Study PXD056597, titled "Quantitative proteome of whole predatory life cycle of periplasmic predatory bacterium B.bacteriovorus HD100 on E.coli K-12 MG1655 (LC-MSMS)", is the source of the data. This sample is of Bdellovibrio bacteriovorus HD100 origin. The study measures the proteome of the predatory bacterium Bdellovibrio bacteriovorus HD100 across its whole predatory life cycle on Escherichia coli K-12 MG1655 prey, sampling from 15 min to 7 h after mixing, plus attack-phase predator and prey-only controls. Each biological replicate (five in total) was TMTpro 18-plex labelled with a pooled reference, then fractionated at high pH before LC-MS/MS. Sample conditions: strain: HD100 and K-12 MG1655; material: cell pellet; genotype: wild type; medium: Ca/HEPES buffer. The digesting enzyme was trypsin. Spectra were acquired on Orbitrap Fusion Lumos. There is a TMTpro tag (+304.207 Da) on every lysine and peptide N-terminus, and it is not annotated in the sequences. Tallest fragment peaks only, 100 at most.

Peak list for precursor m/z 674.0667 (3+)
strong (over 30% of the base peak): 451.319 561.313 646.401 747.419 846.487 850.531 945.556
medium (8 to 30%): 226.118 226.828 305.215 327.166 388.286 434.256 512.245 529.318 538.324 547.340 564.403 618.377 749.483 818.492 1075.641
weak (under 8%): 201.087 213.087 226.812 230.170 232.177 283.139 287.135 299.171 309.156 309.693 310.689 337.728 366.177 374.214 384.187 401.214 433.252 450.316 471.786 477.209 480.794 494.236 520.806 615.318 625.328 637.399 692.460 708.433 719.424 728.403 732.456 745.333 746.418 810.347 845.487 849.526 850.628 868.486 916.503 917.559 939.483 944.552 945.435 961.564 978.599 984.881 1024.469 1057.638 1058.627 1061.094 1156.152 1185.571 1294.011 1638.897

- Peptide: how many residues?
  It contains 13 residues.

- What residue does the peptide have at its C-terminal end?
  Lysine, symbol K.

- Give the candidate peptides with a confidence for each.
  ELAEVVPQTGQIK (99%)

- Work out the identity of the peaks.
  451.319 (y1) | 564.403 (y2) | 692.460 (y3) | 749.483 (y4) | 850.531 (y5) | 1075.641 (y7) | 538.324 (y7++) | 637.399 (y9++) | 434.256 (b1) | 547.340 (b2) | 618.377 (b3) | 747.419 (b4) | 846.487 (b5) | 945.556 (b6) | 732.456 (y4-NH3) | 961.564 (y6-NH3) | 480.794 (y6-H2O++) | 1057.638 (y7-H2O) | 529.318 (y7-H2O++) | 719.424 (a4) | 818.492 (a5) | 917.559 (a6) | 201.087 (internal-AE) | 226.118 (internal-PQ) | 287.135 (internal-QTG) | 299.171 (internal-GQI) | 309.156 (internal-PQT-H2O) | 327.166 (internal-PQT) | 384.187 (internal-PQTG) | 512.245 (internal-PQTGQ) | 625.328 (internal-PQTGQI) | 305.215 (intact tag)

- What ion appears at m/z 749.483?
  mz=749.483; ion=y4; description=the last 4 residues (GQIK), charge 1+

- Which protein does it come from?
  Uncharacterized protein (Bd3907, Q6MGL8), residues 73 to 85.

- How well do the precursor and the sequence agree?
  m/z (calc) = 674.0693; error = -3.9 ppm.

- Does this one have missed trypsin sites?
  Missed sites: 0.